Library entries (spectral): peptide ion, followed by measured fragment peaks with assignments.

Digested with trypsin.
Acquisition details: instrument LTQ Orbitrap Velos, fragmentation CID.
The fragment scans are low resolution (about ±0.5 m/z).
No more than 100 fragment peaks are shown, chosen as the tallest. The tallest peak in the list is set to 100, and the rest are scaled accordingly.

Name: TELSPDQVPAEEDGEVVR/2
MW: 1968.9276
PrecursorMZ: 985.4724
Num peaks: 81
341.09 1
431.20 2
440.24 2
527.44 1
528.28 2
541.28 2
559.36 4 y5
622.43 1
623.43 3
640.41 3
652.32 1
674.43 2 y6
722.39 1
753.43 4 b7-18
754.59 1 b7-18+i
762.17 3
770.67 32 y14^2
771.58 7
772.62 2
783.43 1
785.54 1
803.52 5 y7
814.09 20 y15^2
814.93 3
824.45 1
825.41 2
834.33 3
835.35 3
836.52 1
840.25 1
842.57 2 a8
843.47 2
851.91 1
852.58 18 b8-18
853.50 11
854.36 2
855.35 1
861.91 4
870.51 38 b8
871.46 12 b8+i
872.27 2
888.04 1
901.15 1
928.47 1
932.48 3 y8
933.50 1 y8+i
959.42 2
967.67 4 b9
968.68 3 b9+i
976.81 2
1003.53 3 y9
1100.60 100 y10
1101.60 53 y10+i
1102.54 13
1103.29 1
1167.61 3 b11
1168.53 1 b11+i
1169.69 1
1199.68 12 y11
1200.66 5 y11+i
1201.60 2
1278.87 2
1279.60 2
1280.67 2
1296.91 1
1312.66 1
1327.73 1
1366.47 1
1367.88 2
1411.98 2
1522.94 1
1539.86 12 y14
1540.83 11 y14+i
1541.75 3
1552.92 1
1597.69 1
1626.94 3 y15
1627.96 3 y15+i
1740.91 1
1795.75 3
1796.98 3
Chance of being right: 0.99